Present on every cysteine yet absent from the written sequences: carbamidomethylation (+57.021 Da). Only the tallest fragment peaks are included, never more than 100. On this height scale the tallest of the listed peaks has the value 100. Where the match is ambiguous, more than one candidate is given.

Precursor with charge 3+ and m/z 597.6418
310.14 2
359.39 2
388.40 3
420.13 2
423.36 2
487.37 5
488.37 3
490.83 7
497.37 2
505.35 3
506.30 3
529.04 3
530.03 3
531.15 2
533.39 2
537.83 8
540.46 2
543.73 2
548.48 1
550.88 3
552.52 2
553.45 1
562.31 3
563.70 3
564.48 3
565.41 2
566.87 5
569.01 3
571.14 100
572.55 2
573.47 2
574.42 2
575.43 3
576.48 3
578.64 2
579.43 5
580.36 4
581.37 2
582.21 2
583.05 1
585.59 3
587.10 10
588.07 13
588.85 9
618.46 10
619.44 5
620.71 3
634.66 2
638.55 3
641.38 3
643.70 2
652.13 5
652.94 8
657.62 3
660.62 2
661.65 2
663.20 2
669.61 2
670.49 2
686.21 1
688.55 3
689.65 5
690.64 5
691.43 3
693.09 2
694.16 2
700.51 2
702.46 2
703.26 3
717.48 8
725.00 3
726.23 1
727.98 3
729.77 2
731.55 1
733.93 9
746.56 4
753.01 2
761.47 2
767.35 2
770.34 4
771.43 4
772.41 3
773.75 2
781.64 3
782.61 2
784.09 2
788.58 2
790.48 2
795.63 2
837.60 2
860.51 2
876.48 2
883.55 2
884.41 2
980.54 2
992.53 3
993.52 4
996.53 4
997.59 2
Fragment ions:
- y4, 487.37
- y5 +M, 618.46
- y6 +V, 717.48
- b9++, 537.83
- b10++ +V, 587.10
- y5 isotope, 619.44
Peptide: NKYPEVEDVVMVNVR
Est. probability: 0.99
Modified residues: none
Elemental formula: C78H127N21O25S
Monoisotopic mass: 1789.9033 Da
Bonds covered: 3 of 14
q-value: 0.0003
Precursor neutral mass: 1789.904 Da

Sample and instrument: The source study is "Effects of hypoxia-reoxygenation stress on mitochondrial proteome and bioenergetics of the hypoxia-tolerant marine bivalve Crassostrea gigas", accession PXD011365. This one is from Magallana gigas. Recorded for this sample: material: gill mitochondria; extract: phosphoprotein-enriched mitochondrial proteins. Proteins were digested with trypsin. Fragment m/z values are accurate only to about 0.5.